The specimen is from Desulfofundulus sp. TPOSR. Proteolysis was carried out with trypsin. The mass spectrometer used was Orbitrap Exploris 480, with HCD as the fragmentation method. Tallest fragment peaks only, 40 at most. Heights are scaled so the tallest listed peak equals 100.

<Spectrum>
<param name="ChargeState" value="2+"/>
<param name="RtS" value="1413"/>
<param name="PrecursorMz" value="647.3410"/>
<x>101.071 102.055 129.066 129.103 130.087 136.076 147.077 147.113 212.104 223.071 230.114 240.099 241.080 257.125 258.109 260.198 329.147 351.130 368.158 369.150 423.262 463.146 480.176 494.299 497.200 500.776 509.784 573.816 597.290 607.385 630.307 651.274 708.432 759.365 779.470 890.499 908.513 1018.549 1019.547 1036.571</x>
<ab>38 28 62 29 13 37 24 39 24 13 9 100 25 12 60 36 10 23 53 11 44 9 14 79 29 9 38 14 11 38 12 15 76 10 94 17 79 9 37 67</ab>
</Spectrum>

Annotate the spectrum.
147.11 -> y1 | 260.20 -> y2 | 423.26 -> y3 | 494.30 -> y4 | 607.39 -> y5 | 708.43 -> y6 | 779.47 -> y7 | 908.51 -> y8 | 1036.57 -> y9 | 258.11 -> b2 | 129.10 -> y1-H2O | 130.09 -> y1-NH3 | 890.50 -> y8-H2O | 1019.55 -> y9-NH3 | 509.78 -> y9-H2O(2+) | 573.82 -> y10-H2O(2+) | 240.10 -> b2-H2O | 241.08 -> b2-NH3 | 368.16 -> b3-H2O | 497.20 -> b4-H2O | 102.06 -> a1 | 230.11 -> a2 | 257.13 -> QQ internal | 329.15 -> QEA internal | 101.07 -> Imm-Q | 136.08 -> Imm-Y

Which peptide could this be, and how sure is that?
EQQEATIAYLK, very strong, 99%

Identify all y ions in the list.
y1, y2, y3, y4, y5, y6, y7, y8 and y9.